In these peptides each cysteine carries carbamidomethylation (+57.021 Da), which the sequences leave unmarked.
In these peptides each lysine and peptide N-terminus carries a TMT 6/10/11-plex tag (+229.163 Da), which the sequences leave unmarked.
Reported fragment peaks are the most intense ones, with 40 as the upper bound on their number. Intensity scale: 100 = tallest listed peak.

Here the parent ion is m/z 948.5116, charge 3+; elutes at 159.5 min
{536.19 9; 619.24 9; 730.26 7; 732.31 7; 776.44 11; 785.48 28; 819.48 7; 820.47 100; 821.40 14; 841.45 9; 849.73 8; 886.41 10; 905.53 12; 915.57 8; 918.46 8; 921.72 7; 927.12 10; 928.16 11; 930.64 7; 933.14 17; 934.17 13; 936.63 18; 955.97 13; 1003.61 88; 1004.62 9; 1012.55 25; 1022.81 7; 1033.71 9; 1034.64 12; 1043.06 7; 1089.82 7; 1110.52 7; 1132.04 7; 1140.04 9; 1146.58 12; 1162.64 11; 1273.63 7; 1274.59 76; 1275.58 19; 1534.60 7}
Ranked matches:
1. VTNSVSSELQPYFQTLPVM(+15.99)TK, probability 0.90
Elemental formula: C122[13C]8H209N27[15N]2O39S
Theoretical neutral mass: 2842.5192 Da
Error: -2.2 ppm
Explained intensity: 74%
Measured neutral mass: 2842.513 Da
Stretches of unproven order: V1-V5, S6-E8, P11-Y12, P17-V18, M19-K21
Fragment annotation: b5 at 730.26, y11-H2O(2+) at 776.44, y11(2+) at 785.48, y5 at 820.47, y5 iso1 at 821.40, b13(2+) at 841.45, y12(2+) at 849.73, b7-H2O at 886.41, b14(2+) at 905.53, y6-H2O at 915.57, b15(2+) at 955.97, b16-H2O(2+) at 1003.61, b16(2+) at 1012.55, b8 at 1033.71, y7 at 1034.64, b18(2+) at 1110.52, b9 at 1146.58, y8 at 1162.64, b10 at 1274.59, b10 iso1 at 1275.58, b12 at 1534.60

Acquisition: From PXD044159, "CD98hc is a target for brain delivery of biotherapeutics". The origin of the sample is Homo sapiens. The digesting enzyme was trypsin. Mass spectrometer Orbitrap Fusion, fragmentation CID. The fragment scans are low resolution (about ±0.5 m/z).